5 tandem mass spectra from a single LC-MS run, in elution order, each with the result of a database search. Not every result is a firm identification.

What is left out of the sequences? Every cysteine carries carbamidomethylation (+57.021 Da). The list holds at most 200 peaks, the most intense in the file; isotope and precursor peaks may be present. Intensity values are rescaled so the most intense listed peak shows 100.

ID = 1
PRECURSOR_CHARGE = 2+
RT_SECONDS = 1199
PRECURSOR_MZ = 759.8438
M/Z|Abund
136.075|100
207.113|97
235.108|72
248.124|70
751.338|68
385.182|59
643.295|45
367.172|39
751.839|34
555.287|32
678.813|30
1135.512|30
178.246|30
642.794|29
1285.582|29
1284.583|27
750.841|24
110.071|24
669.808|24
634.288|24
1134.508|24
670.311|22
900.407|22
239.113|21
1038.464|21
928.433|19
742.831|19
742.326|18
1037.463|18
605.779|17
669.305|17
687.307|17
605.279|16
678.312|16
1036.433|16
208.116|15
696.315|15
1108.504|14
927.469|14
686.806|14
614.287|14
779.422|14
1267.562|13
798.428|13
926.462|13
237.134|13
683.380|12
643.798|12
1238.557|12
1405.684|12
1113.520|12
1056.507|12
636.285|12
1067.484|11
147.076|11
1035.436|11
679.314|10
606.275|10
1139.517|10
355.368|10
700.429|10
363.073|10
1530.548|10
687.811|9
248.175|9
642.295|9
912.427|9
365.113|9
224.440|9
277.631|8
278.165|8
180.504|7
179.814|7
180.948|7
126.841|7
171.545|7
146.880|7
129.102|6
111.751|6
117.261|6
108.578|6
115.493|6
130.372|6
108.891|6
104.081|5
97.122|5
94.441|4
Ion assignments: 147.08: y1, 248.12: y2, 385.18: y3, 555.29: y5, 683.38: y6, 926.46: y8, 614.29: y11++, 1284.58: y12, 642.79: y12++, 678.31: y13++, 235.11: b2, 1035.44: b10, 1134.51: b11, 636.29: b12++, 686.81: b13++, 367.17: y3-H2O, 779.42: y7-H2O, 605.28: y11-H2O++, 1267.56: y12-NH3, 669.31: y13-H2O++, 207.11: a2, 750.84: prec-H2O++, 751.34: prec-NH3++, 237.13: internal VH, 239.11: internal HT, 110.07: Imm-H, 136.08: Imm-Y, 208.12: a2 13C, 605.78: y11-H2O++ 13C, 606.28: y11-H2O++ 13C2, 643.30: y12++ 13C, 643.80: y12++ 13C2, 669.81: y13-H2O++ 13C, 670.31: y13-H2O++ 13C2, 687.31: b13++ 13C, 687.81: b13++ 13C2, 751.84: prec-NH3++ 13C, 927.47: y8 13C, 1135.51: b11 13C, 1285.58: y12 13C
Top candidate: YAGGDEENKAVHTQ
Chance of being right: 99%

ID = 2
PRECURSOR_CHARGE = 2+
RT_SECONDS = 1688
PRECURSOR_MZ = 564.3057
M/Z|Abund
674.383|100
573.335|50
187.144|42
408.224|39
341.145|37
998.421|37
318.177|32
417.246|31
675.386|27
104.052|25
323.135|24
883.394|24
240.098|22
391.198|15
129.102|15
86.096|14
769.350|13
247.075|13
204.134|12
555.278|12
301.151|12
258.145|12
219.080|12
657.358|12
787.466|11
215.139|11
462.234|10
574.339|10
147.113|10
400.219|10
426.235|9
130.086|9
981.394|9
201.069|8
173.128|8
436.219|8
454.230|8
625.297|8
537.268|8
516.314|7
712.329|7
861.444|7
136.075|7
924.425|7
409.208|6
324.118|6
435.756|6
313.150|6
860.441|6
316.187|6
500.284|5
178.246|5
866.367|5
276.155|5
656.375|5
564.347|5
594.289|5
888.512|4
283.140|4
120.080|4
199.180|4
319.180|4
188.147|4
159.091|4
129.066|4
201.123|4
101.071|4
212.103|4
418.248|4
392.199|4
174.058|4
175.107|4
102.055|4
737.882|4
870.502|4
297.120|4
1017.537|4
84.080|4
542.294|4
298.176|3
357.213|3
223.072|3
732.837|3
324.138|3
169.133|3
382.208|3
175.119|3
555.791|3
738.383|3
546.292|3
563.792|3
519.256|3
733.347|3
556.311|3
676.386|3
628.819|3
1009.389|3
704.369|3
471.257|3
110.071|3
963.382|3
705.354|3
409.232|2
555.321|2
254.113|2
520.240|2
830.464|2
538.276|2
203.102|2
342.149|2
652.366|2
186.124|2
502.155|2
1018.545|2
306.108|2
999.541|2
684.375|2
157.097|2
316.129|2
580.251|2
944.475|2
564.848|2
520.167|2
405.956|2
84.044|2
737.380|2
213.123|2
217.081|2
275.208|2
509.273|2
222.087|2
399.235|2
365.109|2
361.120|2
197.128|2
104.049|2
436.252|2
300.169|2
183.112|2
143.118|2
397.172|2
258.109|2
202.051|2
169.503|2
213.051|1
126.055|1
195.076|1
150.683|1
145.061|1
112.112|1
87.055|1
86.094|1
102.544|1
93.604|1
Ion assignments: 147.11: y1, 204.13: y2, 318.18: y3, 417.25: y4, 516.31: y5, 573.34: y6, 674.38: y7, 787.47: y8, 888.51: y9, 240.10: b2, 341.15: b3, 454.23: b4, 555.28: b5, 129.10: y1-H2O, 130.09: y1-NH3, 186.12: y2-H2O, 300.17: y3-H2O, 301.15: y3-NH3, 399.24: y4-H2O, 400.22: y4-NH3, 556.31: y6-NH3, 656.38: y7-H2O, 657.36: y7-NH3, 870.50: y9-H2O, 435.76: y9-H2O++, 436.25: y9-NH3++, 999.54: y10-NH3, 222.09: b2-H2O, 223.07: b2-NH3, 323.14: b3-H2O, 324.12: b3-NH3, 436.22: b4-H2O, 537.27: b5-H2O, 594.29: b6-H2O, 84.04: a1, 212.10: a2, 313.15: a3, 426.24: a4, 555.79: prec-NH3++, 157.10: internal GV, 187.14: internal TI-CO, 197.13: internal TI-H2O, 215.14: internal TI, 258.15: internal TGV, 298.18: internal TIT-H2O, 316.19: internal TIT, 357.21: internal TGVV, 84.08: Imm-K-NH3, 86.10: Imm-L/I, 87.06: Imm-N, 101.07: Imm-Q, 102.06: Imm-E, 188.15: internal TI-CO 13C, 319.18: y3 13C, 324.14: b3-H2O 13C, 342.15: b3 13C, 418.25: y4 13C, 538.28: b5-H2O 13C, 574.34: y6 13C, 675.39: y7 13C, 676.39: y7 13C2
Top candidate: [-18.0106]-EQTITGVVNGK
Chance of being right: 75%

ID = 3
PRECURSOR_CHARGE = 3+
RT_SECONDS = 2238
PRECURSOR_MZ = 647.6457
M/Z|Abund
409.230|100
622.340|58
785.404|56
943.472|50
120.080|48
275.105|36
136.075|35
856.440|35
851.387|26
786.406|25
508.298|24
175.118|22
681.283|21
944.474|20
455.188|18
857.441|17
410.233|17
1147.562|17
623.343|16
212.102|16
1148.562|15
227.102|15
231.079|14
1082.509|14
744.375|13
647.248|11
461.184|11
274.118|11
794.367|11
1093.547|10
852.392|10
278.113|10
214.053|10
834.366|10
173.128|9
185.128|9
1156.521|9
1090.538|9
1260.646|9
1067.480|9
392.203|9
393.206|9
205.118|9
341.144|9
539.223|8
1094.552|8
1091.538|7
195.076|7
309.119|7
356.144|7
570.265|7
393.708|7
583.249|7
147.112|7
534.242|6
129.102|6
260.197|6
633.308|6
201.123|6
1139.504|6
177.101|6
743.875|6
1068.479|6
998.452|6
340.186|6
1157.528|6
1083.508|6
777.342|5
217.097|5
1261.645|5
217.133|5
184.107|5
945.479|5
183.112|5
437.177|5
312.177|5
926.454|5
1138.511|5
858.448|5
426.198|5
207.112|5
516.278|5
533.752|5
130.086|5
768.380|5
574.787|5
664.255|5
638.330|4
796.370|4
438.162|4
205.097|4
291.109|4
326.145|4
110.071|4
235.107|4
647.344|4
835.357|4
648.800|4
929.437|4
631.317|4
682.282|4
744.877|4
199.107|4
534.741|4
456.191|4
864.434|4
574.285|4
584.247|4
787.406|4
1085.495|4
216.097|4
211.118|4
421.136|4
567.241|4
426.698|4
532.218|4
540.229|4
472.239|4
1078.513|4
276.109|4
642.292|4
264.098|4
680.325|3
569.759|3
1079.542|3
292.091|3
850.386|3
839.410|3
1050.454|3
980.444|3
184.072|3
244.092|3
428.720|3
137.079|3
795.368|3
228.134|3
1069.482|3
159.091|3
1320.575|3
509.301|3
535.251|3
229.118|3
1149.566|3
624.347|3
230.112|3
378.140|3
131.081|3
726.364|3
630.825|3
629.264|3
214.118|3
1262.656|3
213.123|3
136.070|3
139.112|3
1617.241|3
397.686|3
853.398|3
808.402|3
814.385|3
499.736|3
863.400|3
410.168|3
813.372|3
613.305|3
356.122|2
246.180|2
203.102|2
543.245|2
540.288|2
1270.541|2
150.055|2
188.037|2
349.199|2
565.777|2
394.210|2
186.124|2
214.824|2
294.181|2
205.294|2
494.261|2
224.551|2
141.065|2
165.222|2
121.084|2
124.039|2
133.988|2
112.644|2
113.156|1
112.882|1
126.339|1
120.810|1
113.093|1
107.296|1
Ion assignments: none made
Top candidate: none found

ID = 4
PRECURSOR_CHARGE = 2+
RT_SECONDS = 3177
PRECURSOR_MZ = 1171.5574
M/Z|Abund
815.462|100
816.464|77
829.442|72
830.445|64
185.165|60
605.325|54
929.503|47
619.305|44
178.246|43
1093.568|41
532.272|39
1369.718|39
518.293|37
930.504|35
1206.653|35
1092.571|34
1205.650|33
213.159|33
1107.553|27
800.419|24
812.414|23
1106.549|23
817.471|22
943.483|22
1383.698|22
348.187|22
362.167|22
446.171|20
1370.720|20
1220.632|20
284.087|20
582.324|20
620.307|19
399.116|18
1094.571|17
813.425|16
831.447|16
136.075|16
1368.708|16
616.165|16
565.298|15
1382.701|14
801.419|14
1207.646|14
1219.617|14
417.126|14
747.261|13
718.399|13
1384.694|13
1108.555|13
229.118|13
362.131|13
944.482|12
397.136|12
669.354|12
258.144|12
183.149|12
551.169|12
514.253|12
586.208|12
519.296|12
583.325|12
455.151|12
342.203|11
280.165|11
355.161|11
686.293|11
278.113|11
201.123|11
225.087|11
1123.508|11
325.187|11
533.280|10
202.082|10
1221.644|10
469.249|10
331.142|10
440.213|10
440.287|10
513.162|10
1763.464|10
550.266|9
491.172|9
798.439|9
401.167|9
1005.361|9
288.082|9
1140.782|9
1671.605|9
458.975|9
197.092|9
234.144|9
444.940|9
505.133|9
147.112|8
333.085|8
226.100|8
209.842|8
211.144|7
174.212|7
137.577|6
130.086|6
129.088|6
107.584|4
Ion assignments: 147.11: y1, 234.14: y2, 348.19: y3, 518.29: y5, 605.33: y6, 815.46: y8, 929.50: y9, 1092.57: y10, 1205.65: y11, 1368.71: y12, 213.16: b2, 342.20: b3, 130.09: y1-NH3, 798.44: y8-NH3, 812.41: y14-H2O++, 185.17: a2, 258.14: internal LSG, 325.19: internal NPL, 331.14: internal GCL, 333.09: internal DGC, 446.17: internal DGCL, 550.27: internal CLYI, 582.32: internal PLSGLN, 136.08: Imm-Y, 519.30: y5 13C, 583.33: internal PLSGLN 13C, 816.46: y8 13C, 817.47: y8 13C2, 930.50: y9 13C, 1093.57: y10 13C, 1094.57: y10 13C2, 1206.65: y11 13C, 1207.65: y11 13C2, 1369.72: y12 13C, 1370.72: y12 13C2
Top candidate: IVEGEDGCLYIYNPLSGLNSK selected as M+1
Chance of being right: 30%

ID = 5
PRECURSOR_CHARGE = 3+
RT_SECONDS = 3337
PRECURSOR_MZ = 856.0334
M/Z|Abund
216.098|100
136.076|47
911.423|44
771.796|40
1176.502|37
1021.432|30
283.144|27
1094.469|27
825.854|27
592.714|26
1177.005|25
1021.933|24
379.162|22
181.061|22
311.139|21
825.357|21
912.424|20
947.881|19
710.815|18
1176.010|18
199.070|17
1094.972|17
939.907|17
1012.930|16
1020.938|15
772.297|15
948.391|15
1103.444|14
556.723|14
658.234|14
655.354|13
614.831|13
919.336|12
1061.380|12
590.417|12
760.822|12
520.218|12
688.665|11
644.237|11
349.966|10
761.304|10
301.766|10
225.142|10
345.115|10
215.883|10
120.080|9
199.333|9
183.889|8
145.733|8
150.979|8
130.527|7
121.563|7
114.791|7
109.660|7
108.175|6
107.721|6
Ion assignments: none made
Top candidate: no peptide assigned

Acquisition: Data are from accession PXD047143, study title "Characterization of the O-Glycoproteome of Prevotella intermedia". Species: Prevotella intermedia ATCC 25611 = DSM 20706. Sample details: strain: ATCC 25611. The peptides result from digestion with trypsin. Acquisition was done on Orbitrap Fusion Lumos.